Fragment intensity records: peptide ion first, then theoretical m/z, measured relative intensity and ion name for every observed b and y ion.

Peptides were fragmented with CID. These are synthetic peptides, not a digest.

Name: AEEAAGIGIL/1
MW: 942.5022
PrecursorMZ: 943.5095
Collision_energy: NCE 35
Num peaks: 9
330.13 20 b3
472.31 50 y5
529.23 60 b6
543.35 50 y6
614.39 100 y7
642.31 420 b7
699.33 280 b8
743.43 20 y8
812.41 999 b9

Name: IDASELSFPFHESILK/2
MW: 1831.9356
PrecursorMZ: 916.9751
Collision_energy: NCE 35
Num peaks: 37
260.20 20 y2
373.28 10 y3
387.19 10 b4
460.31 100 y4
485.77 40 y8++
516.23 150 b5
559.31 30 y9++
589.36 50 y5
602.82 70 y10++
629.31 50 b6
659.36 80 y11++
687.32 50 b12++
716.35 30 b7
723.89 40 y12++
726.41 130 y6
730.84 20 b13++
767.40 200 y13++
787.38 90 b14++
802.92 539 y14++
843.92 70 b15++
860.43 200 y15++
863.41 150 b8
873.48 180 y7
960.47 10 b9
970.54 999 y8
1107.54 50 b10
1117.60 430 y9
1204.64 490 y10
1244.59 70 b11
1317.72 240 y11
1373.64 90 b12
1446.76 60 y12
1460.67 30 b13
1533.79 10 y13
1573.75 90 b14
1604.83 20 y14
1686.84 100 b15

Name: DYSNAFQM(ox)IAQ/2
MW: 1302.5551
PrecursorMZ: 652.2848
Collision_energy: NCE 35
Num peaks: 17
218.11 166 y2
279.10 36 b2
331.20 59 y3
366.13 48 b3
478.23 309 y4
480.17 83 b4
551.21 440 b5
606.29 690 y5
698.28 476 b6
753.36 452 y6
824.40 155 y7
826.34 214 b7
938.44 95 y8
973.37 107 b8
1025.47 71 y9
1086.46 440 b9
1157.49 999 b10

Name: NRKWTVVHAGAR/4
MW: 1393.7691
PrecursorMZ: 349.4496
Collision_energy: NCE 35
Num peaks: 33
171.10 20 y5+++
175.12 60 y1
187.61 220 y4++
200.13 20 b3++
229.46 10 b5+++
237.14 30 y7+++
246.16 70 y2
256.14 310 y5++
262.49 70 b6+++
271.15 190 b2
293.17 200 b4++
295.51 30 b7+++
303.18 539 y3
305.67 220 y6++
332.85 150 y9+++
341.19 569 b8+++
355.21 140 y7++
364.87 90 b9+++
374.21 659 y4
375.55 170 y10+++
383.88 80 b10+++
393.22 80 b6++
399.25 350 b3
405.73 470 y8++
407.56 50 b11+++
427.58 60 y11+++
442.76 350 b7++
498.77 80 y9++
511.27 999 y5
585.33 20 b4
610.34 90 y6
610.84 30 b11++
709.41 10 y7

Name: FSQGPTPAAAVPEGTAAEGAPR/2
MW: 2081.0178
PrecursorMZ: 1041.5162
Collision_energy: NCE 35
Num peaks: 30
400.23 40 y4
529.27 20 y5
600.31 50 y6
618.29 20 b6
671.35 30 y7
732.88 40 y16++
772.39 20 y8
786.38 50 b8
829.42 70 y9
831.93 30 y18++
857.42 50 b9
860.44 150 y19++
924.47 110 y20++
928.45 70 b10
958.46 10 y10
967.98 20 y21++
1027.52 300 b11
1055.51 999 y11
1154.58 180 y12
1225.62 160 y13
1253.62 20 b13
1296.65 140 y14
1367.69 20 y15
1464.74 210 y16
1482.72 10 b16
1553.76 20 b17
1662.84 20 y18
1682.80 20 b18
1719.87 10 y19
1810.86 30 b20

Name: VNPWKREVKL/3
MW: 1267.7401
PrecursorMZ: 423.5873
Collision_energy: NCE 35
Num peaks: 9
214.12 110 b2
359.27 10 y3
386.76 10 y6++
391.23 70 b6++
455.75 10 b7++
479.80 20 y7++
528.32 999 y8++
569.33 90 b9++
585.34 90 y9++